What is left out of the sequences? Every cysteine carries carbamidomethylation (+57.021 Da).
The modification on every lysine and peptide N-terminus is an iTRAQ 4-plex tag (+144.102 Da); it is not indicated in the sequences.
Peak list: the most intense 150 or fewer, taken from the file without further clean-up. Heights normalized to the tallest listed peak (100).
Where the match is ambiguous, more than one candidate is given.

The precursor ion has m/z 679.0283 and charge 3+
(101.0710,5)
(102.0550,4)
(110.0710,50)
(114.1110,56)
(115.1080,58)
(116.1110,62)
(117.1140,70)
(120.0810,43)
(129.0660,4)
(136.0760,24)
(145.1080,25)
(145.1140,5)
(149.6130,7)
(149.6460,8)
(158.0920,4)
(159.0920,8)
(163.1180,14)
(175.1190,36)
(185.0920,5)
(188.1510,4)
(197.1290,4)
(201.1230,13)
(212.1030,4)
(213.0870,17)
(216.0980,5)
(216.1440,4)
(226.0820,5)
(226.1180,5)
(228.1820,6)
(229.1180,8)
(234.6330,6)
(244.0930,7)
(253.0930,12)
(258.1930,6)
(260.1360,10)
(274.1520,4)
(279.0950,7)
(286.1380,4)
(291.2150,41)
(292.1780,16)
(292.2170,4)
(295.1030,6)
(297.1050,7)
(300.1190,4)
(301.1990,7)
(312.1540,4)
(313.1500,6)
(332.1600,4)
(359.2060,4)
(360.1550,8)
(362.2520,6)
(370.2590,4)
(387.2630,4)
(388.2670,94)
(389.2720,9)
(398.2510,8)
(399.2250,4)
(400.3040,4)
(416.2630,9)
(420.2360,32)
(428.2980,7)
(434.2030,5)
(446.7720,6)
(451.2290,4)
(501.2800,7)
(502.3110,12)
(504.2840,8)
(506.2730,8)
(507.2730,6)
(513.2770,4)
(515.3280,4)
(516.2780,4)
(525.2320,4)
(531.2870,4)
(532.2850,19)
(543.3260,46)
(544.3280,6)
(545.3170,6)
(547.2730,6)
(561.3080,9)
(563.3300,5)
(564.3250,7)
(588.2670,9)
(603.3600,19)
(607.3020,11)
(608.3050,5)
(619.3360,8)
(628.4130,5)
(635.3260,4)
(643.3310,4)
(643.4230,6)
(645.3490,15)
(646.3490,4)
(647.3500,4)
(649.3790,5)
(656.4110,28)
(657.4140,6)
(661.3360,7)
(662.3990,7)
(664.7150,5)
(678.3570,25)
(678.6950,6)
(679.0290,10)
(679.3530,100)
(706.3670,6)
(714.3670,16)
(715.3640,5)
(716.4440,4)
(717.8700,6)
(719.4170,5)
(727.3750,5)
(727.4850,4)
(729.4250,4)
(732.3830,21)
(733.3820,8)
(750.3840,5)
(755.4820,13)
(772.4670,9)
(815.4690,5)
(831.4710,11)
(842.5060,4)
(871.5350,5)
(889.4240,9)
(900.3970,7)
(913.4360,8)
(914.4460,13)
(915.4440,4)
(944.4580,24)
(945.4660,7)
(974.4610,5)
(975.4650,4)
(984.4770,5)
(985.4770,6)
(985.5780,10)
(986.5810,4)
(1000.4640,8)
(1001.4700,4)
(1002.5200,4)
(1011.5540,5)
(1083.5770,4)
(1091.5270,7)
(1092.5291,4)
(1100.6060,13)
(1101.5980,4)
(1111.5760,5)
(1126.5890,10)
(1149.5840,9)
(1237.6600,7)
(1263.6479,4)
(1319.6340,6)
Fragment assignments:
mz,ion
101.07,immonium Q
114.11,tag reporter
115.11,tag reporter
116.11,tag reporter
117.11,tag reporter
120.08,immonium F
145.11,whole tag
291.22,y1
292.18,b1
292.22,y1 isotope
300.12,int SPD
313.15,int PQS
360.16,int PDF
370.26,y2-H2O
388.27,y2
389.27,y2 isotope
420.24,b2
502.31,y3
525.23,int PQSPD
588.27,int PDFLD
603.36,y4
645.35,b4
646.35,b4 isotope
679.03,precursor 3+
714.37,b5-H2O
715.36,b5-H2O isotope
716.44,y5
732.38,b5
733.38,b5 isotope
831.47,y6
944.46,b7
945.47,b7 isotope
1091.53,b8
1092.53,b8 isotope
1319.63,b10
First choice: FQPQSPDFLDITNPK 0.99
Formula: C88[13C]6H143N21[15N]2O27 | Theoretical neutral mass: 2034.0666 Da | Explained intensity: 42% | From protein: Ubiquitin recognition factor in ER-associated degradation protein 1 (Ufd1, P70362) | Location: 125-139 | Taxon: Mus musculus

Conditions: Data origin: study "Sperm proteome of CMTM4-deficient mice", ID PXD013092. Biological source: Mus musculus. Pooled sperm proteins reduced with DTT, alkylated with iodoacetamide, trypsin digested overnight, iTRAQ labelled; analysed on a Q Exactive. Sample details: material: sperm; itraq mix: Cmtm4 knockout and wild type. Digested with trypsin. Instrument of acquisition: Q Exactive.